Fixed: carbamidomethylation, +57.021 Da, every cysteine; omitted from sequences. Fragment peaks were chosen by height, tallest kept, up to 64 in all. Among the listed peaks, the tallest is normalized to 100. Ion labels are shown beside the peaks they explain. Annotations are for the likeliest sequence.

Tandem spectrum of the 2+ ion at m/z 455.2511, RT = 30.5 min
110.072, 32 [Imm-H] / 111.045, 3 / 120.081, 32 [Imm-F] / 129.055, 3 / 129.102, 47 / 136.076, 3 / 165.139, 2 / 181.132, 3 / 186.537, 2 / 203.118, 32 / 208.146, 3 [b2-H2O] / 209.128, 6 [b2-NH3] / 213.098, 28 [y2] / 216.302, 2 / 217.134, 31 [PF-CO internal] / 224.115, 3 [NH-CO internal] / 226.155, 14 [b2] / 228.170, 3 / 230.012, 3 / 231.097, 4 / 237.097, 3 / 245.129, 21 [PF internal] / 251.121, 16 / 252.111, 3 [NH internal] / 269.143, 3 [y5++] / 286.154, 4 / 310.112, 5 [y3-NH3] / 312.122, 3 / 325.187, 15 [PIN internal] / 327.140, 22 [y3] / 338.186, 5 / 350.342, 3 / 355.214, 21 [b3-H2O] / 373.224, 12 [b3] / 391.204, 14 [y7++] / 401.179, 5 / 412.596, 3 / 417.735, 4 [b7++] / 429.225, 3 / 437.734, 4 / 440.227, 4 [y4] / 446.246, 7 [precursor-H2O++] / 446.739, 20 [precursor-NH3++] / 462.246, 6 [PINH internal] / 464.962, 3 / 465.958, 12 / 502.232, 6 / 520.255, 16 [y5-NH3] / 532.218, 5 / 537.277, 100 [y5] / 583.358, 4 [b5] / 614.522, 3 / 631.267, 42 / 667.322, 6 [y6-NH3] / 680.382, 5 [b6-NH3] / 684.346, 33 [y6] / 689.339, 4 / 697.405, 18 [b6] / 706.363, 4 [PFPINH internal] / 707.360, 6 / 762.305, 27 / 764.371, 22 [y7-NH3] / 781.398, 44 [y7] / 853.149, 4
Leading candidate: KPFPINHG - 99%
Mods: none
Precursor error: +0.9 ppm
Share of listed intensity explained: 68%
Cleavages seen: 7 of 7
Source protein: Ubiquitin carboxyl-terminal hydrolase isozyme L3 (UCHL3, P15374)
Position in protein: 187-194
Observed mass: 908.488 Da
Order not shown by the fragments: none

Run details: Source organism: Homo sapiens. The experiment used HCD for fragmentation.